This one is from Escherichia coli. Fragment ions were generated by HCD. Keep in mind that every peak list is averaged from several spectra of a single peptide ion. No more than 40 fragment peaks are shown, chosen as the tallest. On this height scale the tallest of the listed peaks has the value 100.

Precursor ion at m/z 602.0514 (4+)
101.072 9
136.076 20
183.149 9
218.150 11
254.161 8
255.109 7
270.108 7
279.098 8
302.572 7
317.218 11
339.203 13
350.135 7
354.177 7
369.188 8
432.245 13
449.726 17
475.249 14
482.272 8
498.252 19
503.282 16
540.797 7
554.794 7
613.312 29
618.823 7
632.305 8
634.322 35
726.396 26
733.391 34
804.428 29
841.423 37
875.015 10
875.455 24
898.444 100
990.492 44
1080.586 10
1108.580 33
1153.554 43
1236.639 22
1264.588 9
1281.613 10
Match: RPDLMIDGP[Oxidation]LQYDAAVMADVAK (very likely); else RPDLMIDGPLQYDAAVM[Oxidation]ADVAK (long shot)
The site of the modification is ambiguous.
Mods: oxidation on P9 | Elemental formula: C104H169N27O34S2 | Explained intensity: 73% | Backbone bonds with an ion: 17 of 21 | Organism: Escherichia coli | Order not fixed by the main ion series: R1-P2, P9-L10, D13-A14, A21-K22
Fragment ions (first sequence): 218.15 [y2+], 317.22 [y3+], 432.25 [y4+], 503.28 [y5+], 634.32 [y6+], 733.39 [y7+], 804.43 [y8+], 990.49 [y10+], 1153.55 [y11+], 1281.61 [y12+], 254.16 [b2+], 369.19 [b3+], 482.27 [b4+], 613.31 [b5+], 726.40 [b6+], 841.42 [b7+], 898.44 [b8+], 449.73 [b8++], 1264.59 [y12-NH3+], 632.31 [y12-H2O++], 279.10 [int. YD], 350.14 [int. YDA], 101.07 [imm. Q], 136.08 [imm. Y]